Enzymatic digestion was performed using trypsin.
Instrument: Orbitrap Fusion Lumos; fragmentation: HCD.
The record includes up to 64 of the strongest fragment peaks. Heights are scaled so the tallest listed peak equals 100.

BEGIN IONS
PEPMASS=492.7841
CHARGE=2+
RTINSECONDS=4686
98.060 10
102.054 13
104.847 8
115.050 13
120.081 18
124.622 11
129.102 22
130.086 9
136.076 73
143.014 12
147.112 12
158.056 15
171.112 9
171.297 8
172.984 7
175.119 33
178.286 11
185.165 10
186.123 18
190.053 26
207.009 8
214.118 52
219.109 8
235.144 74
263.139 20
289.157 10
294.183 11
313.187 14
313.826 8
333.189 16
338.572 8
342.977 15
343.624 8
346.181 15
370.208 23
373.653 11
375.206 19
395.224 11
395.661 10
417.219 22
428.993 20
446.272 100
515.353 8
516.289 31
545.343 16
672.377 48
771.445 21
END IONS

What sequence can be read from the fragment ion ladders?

Precursor at m/z 492.7841 and 2+, hence neutral mass 983.554 Da.

y series read C-terminus first; origin at water plus a proton (19.018):
y1 175.119: +156.101 = R
y 346.181: +171.062 = a mass that would fit G + N
y 417.219: +71.038 = A
y 516.289: +99.070 = V
y 672.377: +156.088 = a mass that would fit R, or G + V
y 771.445: +99.068 = V
Going from the last y ion to the whole peptide (MH+): 213.12 = a mass that would fit G + R, or N + V

b series from the N-terminal end, starting value H+ (1.007):
b 115.050: +114.043 = tentatively N, or G + G
b 214.118: +99.068 = V
b 313.187: +99.069 = V
b 370.208: +57.021 = G

Joining the ladders at b 370.208 and y 516.289: 99.07 = V

So far the sequence reads {114.043}VVGVVA{171.062}R, with masses in place of the unread parts.

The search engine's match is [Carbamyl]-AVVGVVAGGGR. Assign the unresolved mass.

Gap 114.043 -> [Carbamyl]-A (114.043)
Gap 171.062 -> GGG (171.064)
Calculated mass 983.551 Da; observed 983.554 Da.

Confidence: probable
Fragment ions: 115.050 is b_1 | 175.119 is y_1 | 186.123 is a_2 | 214.118 is b_2 | 313.187 is b_3 | 346.181 is y_4 | 370.208 is b_4 | 417.219 is y_5 | 516.289 is y_6 | 672.377 is y_8 | 771.445 is y_9